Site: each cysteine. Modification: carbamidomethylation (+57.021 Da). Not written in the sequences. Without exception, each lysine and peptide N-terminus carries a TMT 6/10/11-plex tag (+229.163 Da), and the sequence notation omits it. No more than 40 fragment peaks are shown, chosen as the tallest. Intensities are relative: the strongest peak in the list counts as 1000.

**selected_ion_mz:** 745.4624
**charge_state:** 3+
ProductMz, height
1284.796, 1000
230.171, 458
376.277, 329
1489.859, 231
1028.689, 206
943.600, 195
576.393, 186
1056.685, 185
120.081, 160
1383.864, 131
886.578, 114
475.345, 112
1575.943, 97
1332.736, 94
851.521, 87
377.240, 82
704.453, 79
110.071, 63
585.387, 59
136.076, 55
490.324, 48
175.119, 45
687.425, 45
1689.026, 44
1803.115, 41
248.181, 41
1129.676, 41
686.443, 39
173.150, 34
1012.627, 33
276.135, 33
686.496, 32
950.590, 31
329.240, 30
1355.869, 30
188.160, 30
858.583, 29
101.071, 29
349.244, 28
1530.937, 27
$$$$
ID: VKAEGILDVFQTVK
ID confidence: 0.99
Could also be: none
Molecular formula: C95[13C]12H179N20[15N]3O27
Theoretical neutral mass: 2233.3654 Da
Precursor error: -0.0 ppm
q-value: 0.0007
Protein's organism: Homo sapiens
Measured neutral mass: 2233.365 Da
Fragment assignments: 101.07 -> imm Q, 120.08 -> imm F, 230.17 -> tag ion, 276.14 -> FQ internal, 329.24 -> b_1, 376.28 -> y_1, 475.35 -> y_2, 576.39 -> y_3, 585.39 -> b_7^2+, 686.44 -> y_4-H2O, 686.50 -> b_2, 687.43 -> y_4-NH3, 704.45 -> y_4, 851.52 -> y_5, 858.58 -> a_4, 886.58 -> b_4, 943.60 -> b_5, 950.59 -> y_6, 1028.69 -> a_6, 1056.69 -> b_6, 1284.80 -> b_8, 1355.87 -> a_9, 1383.86 -> b_9, 1530.94 -> b_10

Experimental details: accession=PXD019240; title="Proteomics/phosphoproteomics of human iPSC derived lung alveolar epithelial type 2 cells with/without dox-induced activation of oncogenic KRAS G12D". This one is from Homo sapiens. The sample: strain: iPSC line with NKX2-1 GFP and SFTPC tdTomato reporters; material: iPSC-derived alveolar epithelial type 2 cells; genotype: doxycycline-inducible KRAS G12D in AAVS1; extract: whole proteome; tmt mix: doxycycline vs vehicle. Protein cleavage by trypsin. The peptides were measured on Q Exactive HF-X. Multiply charged fragments may be listed at their singly charged m/z, since the data were charge-deconvoluted.